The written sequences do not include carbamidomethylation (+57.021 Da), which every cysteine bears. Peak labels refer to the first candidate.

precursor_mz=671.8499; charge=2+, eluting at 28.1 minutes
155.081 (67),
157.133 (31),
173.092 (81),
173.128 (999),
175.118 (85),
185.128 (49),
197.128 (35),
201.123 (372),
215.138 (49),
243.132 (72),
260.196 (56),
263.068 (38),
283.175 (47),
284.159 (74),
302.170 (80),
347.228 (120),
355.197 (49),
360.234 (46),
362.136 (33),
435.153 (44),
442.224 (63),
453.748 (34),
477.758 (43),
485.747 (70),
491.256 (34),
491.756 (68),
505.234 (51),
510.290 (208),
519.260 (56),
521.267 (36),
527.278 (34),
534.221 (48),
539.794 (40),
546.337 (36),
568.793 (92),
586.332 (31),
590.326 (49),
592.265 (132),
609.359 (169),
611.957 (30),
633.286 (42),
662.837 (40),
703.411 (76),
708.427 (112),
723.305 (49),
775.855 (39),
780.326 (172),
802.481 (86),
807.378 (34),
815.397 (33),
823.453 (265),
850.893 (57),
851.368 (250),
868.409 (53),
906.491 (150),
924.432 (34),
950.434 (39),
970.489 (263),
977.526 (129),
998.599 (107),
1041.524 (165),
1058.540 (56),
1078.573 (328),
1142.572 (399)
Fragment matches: 260.196 = y2 | 347.228 = y3 | 510.290 = y4 | 609.359 = y5 | 708.427 = y6 | 823.453 = y7 | 970.489 = y8 | 485.747 = y8^2 | 1041.524 = y9 | 521.267 = y9^2 | 1142.572 = y10 | 201.123 = b2 | 302.170 = b3 | 906.491 = y8-64 | 453.748 = y8-64^2 | 977.526 = y9-64 | 1078.573 = y10-64 | 284.159 = b3-18 | 355.197 = b4-18 | 815.397 = b8-18 | 173.128 = a2 | 662.837 = prec-18^2 | 155.081 = int(TA-18) | 173.092 = int(TA) | 263.068 = int(M[+15.9949]D) | 362.136 = int(M[+15.9949]DV) | 435.153 = int(TAM[+15.9949]D)
Peptide call: TVTAM[+15.9949]DVVYSLK - 99%
Neutral mass: 1341.685 Da
Order not fixed by the main ion series: T1-V2, L11-K12

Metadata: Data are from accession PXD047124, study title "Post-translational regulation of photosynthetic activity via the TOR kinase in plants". The material is from Nicotiana benthamiana. Sample conditions: material: leaf; treatment: vehicle (DMSO). Proteins were digested with trypsin. Instrument = Q Exactive; fragmentation = HCD.